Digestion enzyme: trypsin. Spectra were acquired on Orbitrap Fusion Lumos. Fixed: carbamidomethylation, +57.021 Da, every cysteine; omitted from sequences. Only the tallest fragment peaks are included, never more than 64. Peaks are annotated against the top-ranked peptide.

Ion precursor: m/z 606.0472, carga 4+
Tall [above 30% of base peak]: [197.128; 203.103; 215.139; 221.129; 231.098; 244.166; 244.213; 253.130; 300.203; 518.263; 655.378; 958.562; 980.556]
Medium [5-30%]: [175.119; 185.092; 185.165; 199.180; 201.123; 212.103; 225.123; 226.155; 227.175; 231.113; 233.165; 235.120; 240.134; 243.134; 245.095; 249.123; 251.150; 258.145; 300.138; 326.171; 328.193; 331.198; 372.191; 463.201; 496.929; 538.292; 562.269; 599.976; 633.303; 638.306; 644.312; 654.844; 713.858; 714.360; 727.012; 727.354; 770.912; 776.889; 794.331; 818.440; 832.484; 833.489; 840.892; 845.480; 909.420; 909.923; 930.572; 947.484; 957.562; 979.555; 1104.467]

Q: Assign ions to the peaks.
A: [(215.139, "a2"), (225.123, "b2-H2O"), (226.155, "y2-H2O"), (243.134, "b2"), (244.166, "y2"), (326.171, "b3-H2O"), (328.193, "y6++"), (331.198, "y3"), (518.263, "internal KEYP"), (538.292, "y9++"), (644.312, "y16+++"), (655.378, "y6"), (727.012, "y18+++"), (818.440, "y7"), (840.892, "y14++"), (909.420, "y15++"), (909.923, "y15++ M+1"), (947.484, "y8")]

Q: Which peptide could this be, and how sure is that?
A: {"EITFLHTEDMEKEYPNLSPK": 0.99}

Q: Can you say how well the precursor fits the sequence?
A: Error +1.1 ppm vs. calculated m/z 606.0465.

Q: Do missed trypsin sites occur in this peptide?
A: Missed after K12; count 1.

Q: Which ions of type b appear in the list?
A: b2.